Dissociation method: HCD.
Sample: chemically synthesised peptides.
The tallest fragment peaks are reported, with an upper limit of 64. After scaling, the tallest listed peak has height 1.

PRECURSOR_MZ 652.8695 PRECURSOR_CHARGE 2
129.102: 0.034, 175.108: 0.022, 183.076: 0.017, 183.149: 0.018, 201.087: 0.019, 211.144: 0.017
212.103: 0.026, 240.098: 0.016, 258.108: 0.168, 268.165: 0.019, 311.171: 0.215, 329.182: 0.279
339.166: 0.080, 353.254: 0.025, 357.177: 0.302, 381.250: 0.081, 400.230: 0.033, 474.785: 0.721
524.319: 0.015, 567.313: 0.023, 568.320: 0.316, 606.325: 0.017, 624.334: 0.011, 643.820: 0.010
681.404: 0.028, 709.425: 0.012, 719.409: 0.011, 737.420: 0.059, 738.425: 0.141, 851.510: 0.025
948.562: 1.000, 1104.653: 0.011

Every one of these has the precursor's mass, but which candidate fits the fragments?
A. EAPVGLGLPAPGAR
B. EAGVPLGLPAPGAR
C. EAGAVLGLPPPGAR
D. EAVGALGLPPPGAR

Choice B, EAGVPLGLPAPGAR. Matched b and y ions per candidate: 10 for A, 15 for B, 5 for C and 6 for D.

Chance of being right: 0.99
Explained peaks: {"183.076": "b2-H2O", "183.149": "internal PL-CO", "201.087": "b2", "211.144": "internal PL", "240.098": "b3-H2O", "258.108": "b3", "268.165": "internal PLG", "329.182": "a4", "339.166": "b4-H2O", "357.177": "b4", "381.250": "internal PLGL", "400.230": "y4", "474.785": "y10²⁺", "524.319": "y11²⁺", "567.313": "b6", "568.320": "y6", "606.325": "b7-H2O", "624.334": "b7", "681.404": "y7", "709.425": "a8", "719.409": "b8-H2O", "737.420": "b8", "738.425": "y8", "851.510": "y9", "948.562": "y10", "1104.653": "y12"}